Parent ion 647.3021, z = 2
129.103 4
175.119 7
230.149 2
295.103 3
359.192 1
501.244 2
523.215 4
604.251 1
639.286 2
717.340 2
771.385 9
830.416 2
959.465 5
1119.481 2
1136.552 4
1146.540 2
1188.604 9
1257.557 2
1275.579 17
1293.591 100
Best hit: [+27.9949]-EHLDGGRPGGDR
ID confidence: 35%
Precursor neutral mass: 1292.590 Da
Assignments:
129.103 4 unassigned
175.119 7 y1
230.149 2 unassigned
295.103 3 b2
359.192 1 unassigned
501.244 2 y5
523.215 4 b4
604.251 1 unassigned
639.286 2 unassigned
717.340 2 unassigned
771.385 9 y8
830.416 2 unassigned
959.465 5 unassigned
1119.481 2 b11
1136.552 4 y11
1146.540 2 unassigned
1188.604 9 unassigned
1257.557 2 unassigned
1275.579 17 unassigned
1293.591 100 precursor

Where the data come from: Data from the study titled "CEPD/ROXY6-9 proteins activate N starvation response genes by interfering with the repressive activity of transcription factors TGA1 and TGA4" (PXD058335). Sample species: Arabidopsis thaliana. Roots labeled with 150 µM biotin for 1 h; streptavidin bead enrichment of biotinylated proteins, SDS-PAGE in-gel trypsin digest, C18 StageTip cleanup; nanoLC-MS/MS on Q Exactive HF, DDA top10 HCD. The sample: strain: Col-0; material: root; treatment: biotin 150 µM, 1 h; extract: streptavidin pull-down of biotinylated proteins. Protein cleavage by trypsin. What were the spectra measured on? Q Exactive HF. Charge deconvolution was applied to those fragments whose charge was readable.